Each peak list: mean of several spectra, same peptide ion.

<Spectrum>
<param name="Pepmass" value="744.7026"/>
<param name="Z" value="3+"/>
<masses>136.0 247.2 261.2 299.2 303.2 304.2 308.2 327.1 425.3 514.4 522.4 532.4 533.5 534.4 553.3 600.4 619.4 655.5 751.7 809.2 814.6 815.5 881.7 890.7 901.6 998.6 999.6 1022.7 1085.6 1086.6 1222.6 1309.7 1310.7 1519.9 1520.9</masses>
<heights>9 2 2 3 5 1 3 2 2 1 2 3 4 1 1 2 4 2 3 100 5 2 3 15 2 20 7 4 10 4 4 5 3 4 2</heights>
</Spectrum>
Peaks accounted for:
- y2, 303.2
- y4, 533.5
- y7, 814.6
- y8, 901.6
- y9, 998.6
- y10, 1085.6
- y11, 1222.6
- y12, 1309.7
- y14, 1519.9
- y15^2, 809.2
- y16^2, 890.7
- y18^2, 1022.7
- y14-H2O^2, 751.7
- y16-H2O^2, 881.7
- immonium Y, 136.0
- y4 M+1, 534.4
- y7 M+1, 815.5
- y9 M+1, 999.6
- y10 M+1, 1086.6
- y12 M+1, 1310.7
- y14 M+1, 1520.9
ID: TSTYYPPISHSPSPALTEQR
Conf.: 99%
Modified residues: none
Molecular formula: C99H150N26O33
Theoretical neutral mass: 2231.0859 Da

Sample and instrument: The sample was taken from Zea mays. Precursors were fragmented using HCD. Fragment m/z values are accurate only to about 0.5.